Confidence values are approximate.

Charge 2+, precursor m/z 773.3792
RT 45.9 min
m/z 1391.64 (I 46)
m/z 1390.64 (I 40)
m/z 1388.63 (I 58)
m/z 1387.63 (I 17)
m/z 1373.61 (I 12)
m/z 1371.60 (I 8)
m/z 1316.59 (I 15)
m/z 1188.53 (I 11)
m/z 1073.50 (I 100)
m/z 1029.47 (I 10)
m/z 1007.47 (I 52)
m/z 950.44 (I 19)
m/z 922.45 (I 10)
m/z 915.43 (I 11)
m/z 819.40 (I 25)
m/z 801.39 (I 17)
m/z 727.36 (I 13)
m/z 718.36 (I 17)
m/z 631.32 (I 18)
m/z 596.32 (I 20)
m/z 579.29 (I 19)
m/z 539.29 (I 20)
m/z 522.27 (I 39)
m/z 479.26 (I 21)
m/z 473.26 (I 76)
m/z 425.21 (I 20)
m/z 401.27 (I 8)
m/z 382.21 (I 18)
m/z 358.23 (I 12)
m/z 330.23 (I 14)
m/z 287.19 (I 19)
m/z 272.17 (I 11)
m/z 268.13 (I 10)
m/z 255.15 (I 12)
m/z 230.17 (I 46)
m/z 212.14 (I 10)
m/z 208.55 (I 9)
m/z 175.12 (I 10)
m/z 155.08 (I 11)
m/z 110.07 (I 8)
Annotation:
ion	m/z
int GP	155.08
y1	175.12
tag ion	230.17
y2-NH3	255.15
int GPP(ox)	268.13
y2	272.17
b1	287.19
a2	330.23
b2	358.23
y4-NH3	425.21
b3	473.26
y5-NH3	522.27
y5	539.29
y6-NH3	579.29
y6	596.32
b5	631.32
b6	718.36
y7	727.36
b7-H2O	801.39
b7	819.40
y9	915.43
a8	922.45
b8	950.44
b9	1007.47
y11	1073.50
y12	1188.53
First choice: (tmt)-GADGTSTMGPP(ox)GPR, probability 98%
Modified residues: a TMT 6/10/11-plex tag on the N-terminus and oxidation on P11
Elemental formula: C60[13C]4H105N18[15N]O23S
Precursor mass error: -1.1 ppm
Explained intensity: 69%
Protein: Collagen alpha-1(XV) chain (Col15a1, O35206)
Organism: Mus musculus
Stretches of unproven order: G4-T5, P10-G12

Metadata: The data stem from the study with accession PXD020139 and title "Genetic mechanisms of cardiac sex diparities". In terms of species, the sample is from Mus musculus. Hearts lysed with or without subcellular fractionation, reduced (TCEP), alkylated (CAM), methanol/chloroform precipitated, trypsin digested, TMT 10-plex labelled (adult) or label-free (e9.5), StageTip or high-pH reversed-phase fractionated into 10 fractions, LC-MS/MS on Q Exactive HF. The sample: material: heart; mixed conditions: sexes and strains or genotypes in one TMT set; fraction: 3. Peptides were produced with trypsin as the protease. Fragmentation: HCD; instrument: Q Exactive HF.